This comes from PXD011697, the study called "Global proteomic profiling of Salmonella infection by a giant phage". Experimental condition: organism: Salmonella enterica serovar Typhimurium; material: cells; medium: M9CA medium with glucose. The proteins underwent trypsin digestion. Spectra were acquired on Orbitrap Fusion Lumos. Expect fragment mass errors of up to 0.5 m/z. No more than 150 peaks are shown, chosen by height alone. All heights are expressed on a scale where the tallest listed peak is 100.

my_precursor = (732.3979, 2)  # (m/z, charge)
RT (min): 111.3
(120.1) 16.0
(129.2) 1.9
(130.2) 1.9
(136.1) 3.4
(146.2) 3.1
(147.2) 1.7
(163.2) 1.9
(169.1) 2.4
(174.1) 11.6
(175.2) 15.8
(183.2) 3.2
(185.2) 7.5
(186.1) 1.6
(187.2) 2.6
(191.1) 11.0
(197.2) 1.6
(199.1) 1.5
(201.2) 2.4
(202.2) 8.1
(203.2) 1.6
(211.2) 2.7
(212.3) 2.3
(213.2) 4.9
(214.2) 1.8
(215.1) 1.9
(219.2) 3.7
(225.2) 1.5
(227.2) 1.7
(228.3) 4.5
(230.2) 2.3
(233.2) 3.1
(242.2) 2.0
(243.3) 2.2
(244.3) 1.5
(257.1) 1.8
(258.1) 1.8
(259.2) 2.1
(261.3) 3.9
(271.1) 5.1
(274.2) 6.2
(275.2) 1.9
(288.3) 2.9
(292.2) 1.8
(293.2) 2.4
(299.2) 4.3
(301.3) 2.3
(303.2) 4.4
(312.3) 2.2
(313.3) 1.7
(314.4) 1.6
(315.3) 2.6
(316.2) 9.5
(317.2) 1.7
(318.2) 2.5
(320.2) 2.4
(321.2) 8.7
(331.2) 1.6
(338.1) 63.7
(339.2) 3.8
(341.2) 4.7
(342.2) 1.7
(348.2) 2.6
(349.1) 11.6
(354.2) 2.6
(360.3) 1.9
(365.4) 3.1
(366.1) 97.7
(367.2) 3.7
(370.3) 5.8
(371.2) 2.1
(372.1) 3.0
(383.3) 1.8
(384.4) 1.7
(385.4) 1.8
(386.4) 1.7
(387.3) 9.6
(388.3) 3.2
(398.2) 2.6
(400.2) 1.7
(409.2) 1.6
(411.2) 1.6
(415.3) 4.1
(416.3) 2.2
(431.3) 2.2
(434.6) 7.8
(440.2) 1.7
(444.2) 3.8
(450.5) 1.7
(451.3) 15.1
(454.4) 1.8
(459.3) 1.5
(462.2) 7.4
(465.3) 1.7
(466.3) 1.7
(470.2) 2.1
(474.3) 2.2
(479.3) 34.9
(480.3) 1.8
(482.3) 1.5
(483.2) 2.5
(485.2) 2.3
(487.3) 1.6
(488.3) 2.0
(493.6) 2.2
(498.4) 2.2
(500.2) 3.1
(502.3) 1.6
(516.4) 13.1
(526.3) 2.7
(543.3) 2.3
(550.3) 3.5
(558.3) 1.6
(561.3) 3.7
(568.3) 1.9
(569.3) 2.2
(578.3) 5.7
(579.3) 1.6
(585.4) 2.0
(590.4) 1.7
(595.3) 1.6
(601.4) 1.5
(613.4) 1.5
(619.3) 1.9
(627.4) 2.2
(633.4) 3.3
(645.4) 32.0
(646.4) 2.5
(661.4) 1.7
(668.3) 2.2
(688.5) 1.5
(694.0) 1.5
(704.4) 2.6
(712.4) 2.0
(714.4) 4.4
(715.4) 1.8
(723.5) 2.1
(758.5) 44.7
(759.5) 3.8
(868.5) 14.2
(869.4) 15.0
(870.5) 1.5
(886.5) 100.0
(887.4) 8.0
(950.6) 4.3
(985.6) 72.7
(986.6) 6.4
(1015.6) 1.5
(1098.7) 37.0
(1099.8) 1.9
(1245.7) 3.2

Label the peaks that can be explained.
886.5 → y7
366.1 → b2
985.6 → y8
338.1 → a2
758.5 → y6
1098.7 → y9
479.3 → b3
645.4 → y5
120.1 → immonium F
175.2 → y1
451.3 → a3
869.4 → y7-NH3
868.5 → y7-H2O
516.4 → y4
349.1 → b2-NH3
191.1 → a1
387.3 → y3
887.4 → y7 isotope
986.6 → y8 isotope
274.2 → y2
370.3 → y3-NH3
578.3 → b4
759.5 → y6 isotope
367.2 → b2 isotope
550.3 → a4
1245.7 → y10
388.3 → y3 isotope
348.2 → b2-H2O
646.4 → y5 isotope
627.4 → y5-H2O
498.4 → y4-H2O
1099.8 → y9 isotope
480.3 → b3 isotope
579.3 → b4 isotope
870.5 → y7-NH3 isotope

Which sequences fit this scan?
W[+31.9898]FLVQIEELVR
Assignment confidence: probable

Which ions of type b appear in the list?
b2, b3 and b4.

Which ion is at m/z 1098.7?
m/z: 1098.7 | Ion: y9 | Description: the last 9 residues (LVQIEELVR), charge 1+

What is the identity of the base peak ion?
That peak, m/z 886.5, is y7: the last 7 residues (QIEELVR), charge 1+.